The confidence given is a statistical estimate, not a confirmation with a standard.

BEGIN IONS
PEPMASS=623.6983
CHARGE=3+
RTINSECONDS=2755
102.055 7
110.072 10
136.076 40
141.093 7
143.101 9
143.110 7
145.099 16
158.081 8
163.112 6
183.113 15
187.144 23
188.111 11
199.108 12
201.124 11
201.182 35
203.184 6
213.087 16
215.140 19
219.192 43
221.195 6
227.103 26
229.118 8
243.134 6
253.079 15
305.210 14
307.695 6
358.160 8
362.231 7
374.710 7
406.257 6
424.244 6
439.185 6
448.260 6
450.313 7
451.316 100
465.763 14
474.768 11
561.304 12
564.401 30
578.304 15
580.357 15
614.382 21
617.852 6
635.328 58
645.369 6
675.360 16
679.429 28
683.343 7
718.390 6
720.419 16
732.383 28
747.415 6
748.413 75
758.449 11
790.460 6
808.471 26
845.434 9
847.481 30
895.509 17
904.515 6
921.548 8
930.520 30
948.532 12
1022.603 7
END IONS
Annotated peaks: 451.316 [y1] | 564.401 [y2] | 679.429 [y3] | 808.471 [y4] | 921.548 [y5] | 1022.603 [y6] | 406.257 [b1] | 578.304 [b3] | 635.328 [b4] | 748.413 [b5] | 847.481 [b6] | 948.532 [b7] | 790.460 [y4-H2O] | 930.520 [b7-H2O] | 720.419 [a5] | 183.113 [internal VT-H2O] | 187.144 [internal TL-CO] | 201.124 [internal VT] | 215.140 [internal TL] | 229.118 [internal DL] | 243.134 [internal LE] | 358.160 [internal LED] | 102.055 [Imm-E] | 305.210 [whole tag]
Peptide candidates:
#1 (+304.21)-TGDGIVTLEDLK(+304.21) 99%
Modified residues: an iTRAQ 8-plex tag on the N-terminus and an iTRAQ 8-plex tag on K12 | Formula: C68[13C]14H141N19[15N]2O27 | Explained intensity: 52% | Cleavages seen: 10 of 11 | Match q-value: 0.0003 | Protein match: Putative calcyphosin-like protein (C7M84_011530, A0A3R7Q743) | Taxon: Penaeus vannamei | Measured neutral mass: 1868.073 Da

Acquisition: This sample is of Penaeus vannamei origin. The sample: material: hepatopancreas; treatment: white spot syndrome virus infection; time: 12 h post infection. Peptides were produced with trypsin as the protease. Run on Q Exactive HF.